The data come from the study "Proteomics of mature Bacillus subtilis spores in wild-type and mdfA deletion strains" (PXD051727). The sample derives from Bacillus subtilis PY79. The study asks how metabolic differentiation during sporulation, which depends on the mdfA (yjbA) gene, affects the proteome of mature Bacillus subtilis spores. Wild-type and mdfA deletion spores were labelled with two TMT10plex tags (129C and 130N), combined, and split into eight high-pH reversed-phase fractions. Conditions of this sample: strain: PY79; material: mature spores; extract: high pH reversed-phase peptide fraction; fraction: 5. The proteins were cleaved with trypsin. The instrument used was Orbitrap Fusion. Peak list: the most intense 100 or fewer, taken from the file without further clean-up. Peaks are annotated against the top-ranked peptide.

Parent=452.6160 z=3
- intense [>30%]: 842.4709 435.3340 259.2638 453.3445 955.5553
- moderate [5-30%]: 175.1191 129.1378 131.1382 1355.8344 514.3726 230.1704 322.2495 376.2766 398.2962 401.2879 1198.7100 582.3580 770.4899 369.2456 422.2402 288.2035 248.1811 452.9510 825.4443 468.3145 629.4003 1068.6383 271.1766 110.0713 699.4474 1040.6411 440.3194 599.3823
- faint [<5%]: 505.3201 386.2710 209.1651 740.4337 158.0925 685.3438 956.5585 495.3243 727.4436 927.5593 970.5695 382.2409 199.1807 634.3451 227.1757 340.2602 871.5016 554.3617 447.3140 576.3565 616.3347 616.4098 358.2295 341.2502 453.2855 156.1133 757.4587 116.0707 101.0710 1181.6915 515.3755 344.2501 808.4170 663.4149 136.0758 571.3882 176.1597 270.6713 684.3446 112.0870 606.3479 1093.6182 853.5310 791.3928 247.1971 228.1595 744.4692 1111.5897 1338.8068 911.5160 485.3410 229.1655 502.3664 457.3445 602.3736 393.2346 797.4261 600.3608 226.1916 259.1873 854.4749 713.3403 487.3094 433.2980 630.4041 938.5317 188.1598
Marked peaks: immonium Q at 101.0710 | immonium R-17 at 112.0870 | reporter ion at 129.1378 | reporter ion at 131.1382 | y1-17 at 158.0925 | y1 at 175.1191 | int. LI-28 at 199.1807 | int. LI at 227.1757 | tag ion at 230.1704 | y2-17 at 271.1766 | y2 at 288.2035 | int. LII at 340.2602 | b1 at 386.2710 | y3 at 401.2879 | a2 at 457.3445 | b2-17 at 468.3145 | b2 at 485.3410 | y4 at 514.3726 | y4 iso1 at 515.3755 | a3 at 571.3882 | b3-17 at 582.3580 | b3 at 599.3823 | y5 at 629.4003 | y5 iso1 at 630.4041 | a4 at 699.4474 | b4 at 727.4436 | y6-17 at 740.4337 | y6 at 757.4587 | b5-17 at 825.4443 | b5 at 842.4709 | y7-17 at 854.4749 | y7 at 871.5016 | a6 at 927.5593 | b6-17 at 938.5317 | b6 at 955.5553 | b6 iso1 at 956.5585 | y8 at 970.5695 | a7 at 1040.6411 | b7 at 1068.6383 | precursor at 1355.8344
Rank 1: [+229.1629]-RVNQDLIIR
Confidence: 99%
Alternative assignments: nothing close
Mods: a TMT 6/10/11-plex tag on the N-terminus | Formula: C56[13C]4H107N18[15N]O16 | Monoisotopic mass: 1354.8248 Da | Intensity explained: 52% | Source protein: L-asparaginase 1 (ansA, P26900) | Protein positions: 281-289 | Neutral mass: 1354.826 Da